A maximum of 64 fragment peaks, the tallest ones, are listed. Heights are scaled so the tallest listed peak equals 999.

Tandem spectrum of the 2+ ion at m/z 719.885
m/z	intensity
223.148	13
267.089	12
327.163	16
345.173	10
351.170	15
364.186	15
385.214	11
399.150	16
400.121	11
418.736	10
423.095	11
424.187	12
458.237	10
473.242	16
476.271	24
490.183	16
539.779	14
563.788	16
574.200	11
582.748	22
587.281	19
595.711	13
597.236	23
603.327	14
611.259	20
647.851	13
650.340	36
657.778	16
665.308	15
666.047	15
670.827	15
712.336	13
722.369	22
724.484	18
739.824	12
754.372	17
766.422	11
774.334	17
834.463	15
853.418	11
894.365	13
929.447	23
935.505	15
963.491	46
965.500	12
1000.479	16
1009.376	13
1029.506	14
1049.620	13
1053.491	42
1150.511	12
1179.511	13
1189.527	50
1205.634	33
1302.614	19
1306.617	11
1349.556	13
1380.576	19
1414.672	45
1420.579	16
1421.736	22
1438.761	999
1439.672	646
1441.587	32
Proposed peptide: RQHVEAIELESK (fairly confident)
Calculated mass: 1437.7576 Da | Bonds covered: 4 of 11 | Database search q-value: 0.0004 | Precursor neutral mass: 1437.755 Da | Order taken from the database: R1-E5, A6-I7, L9-E10, S11-K12
Annotation:
y3-18: 345.173
b8-18(2+): 473.242
y4: 476.271
b10(2+): 603.327
b5: 650.340
b7: 834.463
a8: 935.505
b8: 963.491
b10: 1205.634

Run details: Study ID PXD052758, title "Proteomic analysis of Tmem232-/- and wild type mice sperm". The sample material stems from Mus musculus. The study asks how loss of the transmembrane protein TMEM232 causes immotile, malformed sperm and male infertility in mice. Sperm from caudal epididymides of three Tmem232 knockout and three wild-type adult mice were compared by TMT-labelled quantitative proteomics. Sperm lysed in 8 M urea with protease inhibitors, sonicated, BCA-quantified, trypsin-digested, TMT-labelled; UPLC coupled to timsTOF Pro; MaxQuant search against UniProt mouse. The sample: material: sperm from caudal epididymis; time: 8 weeks old; multiplexed genotypes: Tmem232 knockout and wild type. Proteins were cut into peptides with trypsin. Data were collected on timsTOF Pro. Fragments with a clear isotope pattern were recalculated as singly charged ions.